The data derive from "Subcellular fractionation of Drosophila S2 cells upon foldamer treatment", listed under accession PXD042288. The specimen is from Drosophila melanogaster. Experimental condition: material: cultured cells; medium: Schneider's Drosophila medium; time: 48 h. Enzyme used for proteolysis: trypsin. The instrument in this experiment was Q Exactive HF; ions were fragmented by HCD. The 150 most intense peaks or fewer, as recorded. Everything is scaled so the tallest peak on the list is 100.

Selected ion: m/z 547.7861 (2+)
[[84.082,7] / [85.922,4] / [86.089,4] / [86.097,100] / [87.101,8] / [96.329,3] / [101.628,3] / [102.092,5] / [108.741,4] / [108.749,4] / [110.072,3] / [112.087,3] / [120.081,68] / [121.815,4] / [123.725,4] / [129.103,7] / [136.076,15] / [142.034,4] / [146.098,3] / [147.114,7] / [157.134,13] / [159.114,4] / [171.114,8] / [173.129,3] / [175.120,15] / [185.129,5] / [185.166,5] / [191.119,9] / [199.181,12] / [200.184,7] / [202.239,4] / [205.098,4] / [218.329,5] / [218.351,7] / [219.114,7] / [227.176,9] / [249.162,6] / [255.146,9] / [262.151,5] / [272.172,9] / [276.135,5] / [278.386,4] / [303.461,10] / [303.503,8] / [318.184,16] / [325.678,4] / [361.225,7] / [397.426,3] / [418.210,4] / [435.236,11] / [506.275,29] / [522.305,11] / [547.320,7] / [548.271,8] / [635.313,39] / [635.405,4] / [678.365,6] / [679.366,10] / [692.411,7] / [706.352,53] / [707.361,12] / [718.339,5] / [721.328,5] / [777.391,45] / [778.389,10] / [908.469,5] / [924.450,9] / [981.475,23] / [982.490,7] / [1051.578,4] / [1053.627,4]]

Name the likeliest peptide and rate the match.
LGFAAEAYPR, 99%

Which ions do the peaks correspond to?
y1 = 175.120; y2 = 272.172; y3 = 435.236; y4 = 506.275; y5 = 635.313; y6 = 706.352; y7 = 777.391; y8 = 924.450; y9 = 981.475; b2 = 171.114; b3 = 318.184; y2-NH3 = 255.146; y3-NH3 = 418.210; internal-FA-CO = 191.119; internal-GF = 205.098; internal-FA = 219.114; internal-GFA = 276.135; Imm-L/I = 86.097; Imm-R-NH3 = 112.087; Imm-F = 120.081; Imm-Y = 136.076; Imm-L/I M+1 = 87.101; y6 M+1 = 707.361; y7 M+1 = 778.389

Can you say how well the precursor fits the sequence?
Theory gives m/z 547.7851; the error is then +1.8 ppm.

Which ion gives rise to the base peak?
m/z 86.097 is due to Imm-L/I, that is, the immonium ion of leucine or isoleucine.

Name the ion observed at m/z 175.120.
The peak at m/z 175.120 is the ion y1, which here means the last residue (R), charge 1+.